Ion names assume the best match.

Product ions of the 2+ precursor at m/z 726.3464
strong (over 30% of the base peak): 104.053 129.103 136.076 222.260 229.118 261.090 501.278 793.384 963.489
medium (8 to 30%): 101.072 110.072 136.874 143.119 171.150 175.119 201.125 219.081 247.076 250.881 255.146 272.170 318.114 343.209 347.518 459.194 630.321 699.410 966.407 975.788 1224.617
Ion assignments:
- imm M, 104.053
- imm Y, 136.076
- y_1, 175.119
- a_2, 201.125
- int DM-CO, 219.081
- b_2, 229.118
- int DM, 247.076
- y_2-NH3, 255.146
- int ME, 261.090
- y_2, 272.170
- int MEG, 318.114
- y_3, 343.209
- y_5, 501.278
- y_6, 630.321
- y_7, 793.384
- y_9, 963.489
ID: IDMEGIYEGTAPR
Probability: 0.99
Modified residues: none | Formula: C62H98N16O22S | Theoretical neutral mass: 1450.6762 Da | Precursor error: +1.4 ppm | Share of listed intensity explained: 73% | Bonds covered: 8 of 12 | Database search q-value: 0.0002 | Species: Sordaria macrospora | Measured neutral mass: 1450.678 Da

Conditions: The sample was obtained from Sordaria macrospora. Sample details: material: mycelium, biotin affinity-enriched proteins; medium: Biomalt maize medium. Proteins were subjected to digestion with trypsin. Run on Q Exactive HF. Fragment m/z values are singly charged equivalents where a charge could be assigned, and as recorded otherwise.